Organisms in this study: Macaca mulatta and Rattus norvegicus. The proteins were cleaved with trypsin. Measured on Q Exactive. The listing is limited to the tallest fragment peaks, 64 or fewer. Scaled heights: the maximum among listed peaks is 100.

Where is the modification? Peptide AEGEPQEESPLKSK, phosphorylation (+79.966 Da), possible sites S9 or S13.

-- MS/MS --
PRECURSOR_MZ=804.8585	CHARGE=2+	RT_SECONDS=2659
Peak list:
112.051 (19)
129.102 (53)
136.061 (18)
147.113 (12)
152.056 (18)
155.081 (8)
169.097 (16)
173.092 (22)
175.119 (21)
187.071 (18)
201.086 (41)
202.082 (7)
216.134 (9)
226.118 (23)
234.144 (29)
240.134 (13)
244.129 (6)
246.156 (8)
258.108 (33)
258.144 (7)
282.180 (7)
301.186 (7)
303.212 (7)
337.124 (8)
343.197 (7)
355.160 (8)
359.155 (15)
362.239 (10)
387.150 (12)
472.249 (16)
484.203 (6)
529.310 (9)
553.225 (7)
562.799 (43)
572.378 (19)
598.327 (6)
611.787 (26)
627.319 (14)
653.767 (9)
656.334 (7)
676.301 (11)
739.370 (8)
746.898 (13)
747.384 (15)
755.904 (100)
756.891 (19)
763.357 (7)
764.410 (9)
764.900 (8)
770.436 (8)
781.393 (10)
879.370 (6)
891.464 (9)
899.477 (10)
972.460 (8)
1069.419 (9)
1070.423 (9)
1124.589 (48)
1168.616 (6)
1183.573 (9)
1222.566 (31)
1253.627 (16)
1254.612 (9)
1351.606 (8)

The answer is S9, corresponding to AEGEPQEES(ph)PLKSK. Evidence: y2 at 234.144, y3 at 362.239 and y5 at 572.378. Fits S9. Does not fit S13.

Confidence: 99%
Fragment annotation:
y1-H2O: 129.10
y1: 147.11
a2: 173.09
int(EG): 187.07
b2: 201.09
y2-H2O: 216.13
int(PQ): 226.12
y2: 234.14
b3: 258.11
int(EPQ): 355.16
a4: 359.16
y3: 362.24
b4: 387.15
b5: 484.20
y10-H3PO4++: 562.80
y5: 572.38
y10++: 611.79
y11-H3PO4++: 627.32
y11++: 676.30
y6: 739.37
y7-H3PO4: 770.44
y8-H3PO4: 899.48
y10-H3PO4: 1124.59
y10: 1222.57
y11-H3PO4: 1253.63
y11: 1351.61